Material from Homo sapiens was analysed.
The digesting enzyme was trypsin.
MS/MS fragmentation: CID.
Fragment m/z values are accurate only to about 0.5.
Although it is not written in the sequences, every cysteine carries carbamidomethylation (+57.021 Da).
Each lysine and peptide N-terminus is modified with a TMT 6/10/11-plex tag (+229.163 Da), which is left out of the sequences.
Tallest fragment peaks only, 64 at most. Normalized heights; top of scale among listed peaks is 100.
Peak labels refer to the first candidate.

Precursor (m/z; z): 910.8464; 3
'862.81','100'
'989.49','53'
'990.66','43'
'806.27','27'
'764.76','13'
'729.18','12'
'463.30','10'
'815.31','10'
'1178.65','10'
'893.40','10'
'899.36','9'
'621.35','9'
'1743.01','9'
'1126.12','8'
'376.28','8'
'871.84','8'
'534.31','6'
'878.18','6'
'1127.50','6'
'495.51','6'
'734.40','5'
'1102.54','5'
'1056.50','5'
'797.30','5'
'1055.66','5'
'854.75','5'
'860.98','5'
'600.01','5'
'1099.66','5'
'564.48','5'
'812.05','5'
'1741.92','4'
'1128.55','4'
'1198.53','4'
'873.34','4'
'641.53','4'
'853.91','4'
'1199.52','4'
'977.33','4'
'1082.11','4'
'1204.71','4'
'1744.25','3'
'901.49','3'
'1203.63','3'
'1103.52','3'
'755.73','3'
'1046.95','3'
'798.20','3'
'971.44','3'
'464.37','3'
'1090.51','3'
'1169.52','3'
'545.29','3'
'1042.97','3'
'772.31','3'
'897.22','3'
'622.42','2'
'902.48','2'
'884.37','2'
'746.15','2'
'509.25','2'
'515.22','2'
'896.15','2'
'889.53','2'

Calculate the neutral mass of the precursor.
2729.517 Da, obtained as 3 × (m/z − 1.00728).

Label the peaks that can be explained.
376.28,y1
463.30,y2
534.31,y3
621.35,y4
734.40,y5
989.49,y8
1203.63,y10
772.31,b5
1127.50,b8
1198.53,b9
729.18,b12++
764.76,b13++
815.31,b14++
1741.92,b15
1055.66,b19++
862.81,b15-H2O++
806.27,b14-H2O++ or b14-NH3++
464.37,y2 13C
622.42,y4 13C
1128.55,b8 13C
1199.52,b9 13C

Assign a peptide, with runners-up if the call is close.
AVQLMQQVASNGATLPSALSASK - 99%